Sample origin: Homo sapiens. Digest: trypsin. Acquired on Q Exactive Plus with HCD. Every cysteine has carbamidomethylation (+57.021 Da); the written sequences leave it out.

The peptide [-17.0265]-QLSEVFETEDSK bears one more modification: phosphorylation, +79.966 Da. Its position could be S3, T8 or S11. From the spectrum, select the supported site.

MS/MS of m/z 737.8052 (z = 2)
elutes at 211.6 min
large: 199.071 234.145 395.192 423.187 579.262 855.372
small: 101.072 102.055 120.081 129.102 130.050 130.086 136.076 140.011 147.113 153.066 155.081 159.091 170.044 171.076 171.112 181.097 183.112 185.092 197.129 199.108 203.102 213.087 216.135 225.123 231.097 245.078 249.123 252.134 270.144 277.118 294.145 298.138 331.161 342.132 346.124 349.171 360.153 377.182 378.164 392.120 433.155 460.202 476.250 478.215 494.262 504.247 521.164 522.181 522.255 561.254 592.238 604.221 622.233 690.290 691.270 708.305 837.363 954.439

The position is S3, as in [-17.0265]-QLS[+79.9663]EVFETEDSK. On the basis of y5+ at 579.262, y6+ at 708.305 and y7+ at 855.372, the site that fits is S3, not T8. The fragment evidence, y2+ at 234.145, y5+ at 579.262 and y7+ at 855.372, agrees with S3 but not with S11.

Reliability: 99%
Fragment matches: y1+ +K at 147.113 | y2+ +S at 234.145 | y3+ +D at 349.171 | y4+ +E at 478.215 | y5+ +T at 579.262 | y6+ +E at 708.305 | y7+ +F at 855.372 | y8+ +V at 954.439 | b2+ +[-17.0265]-QL at 225.123 | b3+ +S[+79.9663] at 392.120 | b4+ +E at 521.164 | y1-H2O+ at 129.102 | y1-NH3+ at 130.086 | y2-H2O+ at 216.135 | y3-H2O+ at 331.161 | y4-H2O+ at 460.202 | y5-H2O+ at 561.254 | y6-H2O+ at 690.290 | y7-H2O+ at 837.363 | b3-H3PO4+ at 294.145 | b4-H3PO4+ at 423.187 | b5-H3PO4+ at 522.255 | a2+ at 197.129 | internal ET-CO at 203.102 | internal ET-H2O at 213.087 | internal ET at 231.097 | internal ED at 245.078 | internal FE-CO at 249.123 | internal FE at 277.118 | internal TED at 346.124 | internal FET-H2O at 360.153 | internal FET at 378.164 | internal TEDS at 433.155 | Q immonium at 101.072 | E immonium at 102.055 | F immonium at 120.081